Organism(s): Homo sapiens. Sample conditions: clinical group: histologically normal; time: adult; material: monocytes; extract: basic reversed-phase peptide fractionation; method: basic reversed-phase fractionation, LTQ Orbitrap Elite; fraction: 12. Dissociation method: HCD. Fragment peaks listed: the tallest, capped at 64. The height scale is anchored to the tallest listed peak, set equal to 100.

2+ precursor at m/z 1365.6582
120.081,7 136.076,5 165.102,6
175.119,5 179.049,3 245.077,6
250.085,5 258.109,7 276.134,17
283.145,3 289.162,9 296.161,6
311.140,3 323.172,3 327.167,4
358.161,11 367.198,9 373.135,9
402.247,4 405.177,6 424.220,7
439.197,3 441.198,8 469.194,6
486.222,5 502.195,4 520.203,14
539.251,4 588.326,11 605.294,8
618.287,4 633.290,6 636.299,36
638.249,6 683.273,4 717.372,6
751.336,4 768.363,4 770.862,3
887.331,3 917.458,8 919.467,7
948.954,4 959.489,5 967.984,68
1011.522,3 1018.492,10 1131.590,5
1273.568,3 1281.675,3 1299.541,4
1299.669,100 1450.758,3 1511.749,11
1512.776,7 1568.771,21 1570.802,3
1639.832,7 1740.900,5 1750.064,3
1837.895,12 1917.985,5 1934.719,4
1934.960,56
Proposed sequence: FQEDLYPPTAGPDPALTAEEWLGGR
Reliability: 99%
Modified residues: none
Intensity explained: 71%
Bonds covered: 15 of 24
Taxon: Homo sapiens
Measured neutral mass: 2729.302 Da
Order taken from the database: F1-Q2, P8-A10, P12-D13, P14-L16, T17-E19
Labelled peaks:
mz,ion
120.081,Imm-F
136.076,Imm-Y
175.119,y1
245.077,int(ED)
258.109,int(QE)
276.134,b2
289.162,y3
296.161,int(PPT)
327.167,int(PTAG)
358.161,int(EDL)
367.198,int(PPTA)
373.135,int(QED)
402.247,y4
405.177,b3
424.220,int(PPTAG)
486.222,int(QEDL)
502.195,b4-H2O
520.203,b4
588.326,y5
605.294,a5
633.290,b5
717.372,y6
919.467,y18++
967.984,y19++
1018.492,y9
1299.669,y12
1511.749,y14
1568.771,y15
1837.895,y18
1934.960,y19